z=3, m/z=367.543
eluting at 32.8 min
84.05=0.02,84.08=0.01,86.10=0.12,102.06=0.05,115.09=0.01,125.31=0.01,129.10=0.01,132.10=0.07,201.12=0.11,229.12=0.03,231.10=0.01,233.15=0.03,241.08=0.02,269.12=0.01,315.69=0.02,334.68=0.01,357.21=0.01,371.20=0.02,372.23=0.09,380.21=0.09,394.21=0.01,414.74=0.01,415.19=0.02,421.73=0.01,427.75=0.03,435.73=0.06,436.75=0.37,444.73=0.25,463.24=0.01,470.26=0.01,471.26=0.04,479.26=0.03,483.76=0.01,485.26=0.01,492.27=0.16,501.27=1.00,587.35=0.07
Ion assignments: 132.10 -> y1, 233.15 -> y2, 587.35 -> y5, 372.23 -> y6^2, 436.75 -> y7^2, 501.27 -> y8^2, 229.12 -> b2, 485.26 -> b8^2, 427.75 -> y7-H2O^2, 492.27 -> y8-H2O^2, 201.12 -> a2, 415.19 -> int EER, 84.05 -> E-H2O immonium, 86.10 -> L/I immonium, 102.06 -> E immonium
Peptide call: VEERPRTTL (confident, 99%)
PTMs: none
Bond coverage: 6 of 8
Protein match: Helicase-like transcription factor (HLTF, Q14527)
Protein positions: 471-479
Species: Homo sapiens
Observed mass: 1099.607 Da
Residues the ladder does not order: P5-T7

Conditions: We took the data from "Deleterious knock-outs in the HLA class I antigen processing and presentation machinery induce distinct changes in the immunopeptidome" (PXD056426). The analysed material came from Homo sapiens. Conditions of this sample: strain: HAP1; material: cultured cells; extract: HLA class I immunopeptides (W6/32 immunoprecipitation). Peptides analyzed as is, no protease digest. For these measurements the instrument was Q Exactive HF and fragmentation was done by HCD.